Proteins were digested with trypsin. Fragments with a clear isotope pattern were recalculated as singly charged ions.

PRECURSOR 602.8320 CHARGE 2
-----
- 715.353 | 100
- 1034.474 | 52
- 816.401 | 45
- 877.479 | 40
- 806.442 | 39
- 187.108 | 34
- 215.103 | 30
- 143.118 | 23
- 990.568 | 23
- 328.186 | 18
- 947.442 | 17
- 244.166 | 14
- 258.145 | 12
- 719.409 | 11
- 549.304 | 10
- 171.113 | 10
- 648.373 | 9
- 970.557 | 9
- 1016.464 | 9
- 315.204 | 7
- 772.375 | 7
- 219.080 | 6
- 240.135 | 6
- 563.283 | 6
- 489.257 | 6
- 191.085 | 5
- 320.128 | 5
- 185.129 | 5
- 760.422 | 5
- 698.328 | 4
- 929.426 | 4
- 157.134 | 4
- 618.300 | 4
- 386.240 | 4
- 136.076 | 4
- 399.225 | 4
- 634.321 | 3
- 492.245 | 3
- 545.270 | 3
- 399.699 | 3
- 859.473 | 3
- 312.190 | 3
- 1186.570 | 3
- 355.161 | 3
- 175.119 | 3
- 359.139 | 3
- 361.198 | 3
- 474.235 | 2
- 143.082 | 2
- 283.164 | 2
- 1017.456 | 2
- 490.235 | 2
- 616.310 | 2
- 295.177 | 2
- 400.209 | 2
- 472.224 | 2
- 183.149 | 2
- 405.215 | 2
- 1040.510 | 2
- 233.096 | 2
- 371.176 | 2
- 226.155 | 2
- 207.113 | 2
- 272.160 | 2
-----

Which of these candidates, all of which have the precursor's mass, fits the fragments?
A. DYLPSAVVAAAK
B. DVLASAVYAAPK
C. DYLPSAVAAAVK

It's B: DVLASAVYAAPK.

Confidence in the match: 99%
Peak labels:
136.08: immonium Y
187.11: a2
215.10: b2
226.16: y2-H2O
240.14: int(AAP)
244.17: y2
258.15: int(SAV)
272.16: int(LAS)
315.20: y3
328.19: b3
386.24: y4
399.23: b4
405.22: int(AVYA)
549.30: y5
648.37: y6
719.41: y7
806.44: y8
859.47: y9-H2O
877.48: y9
990.57: y10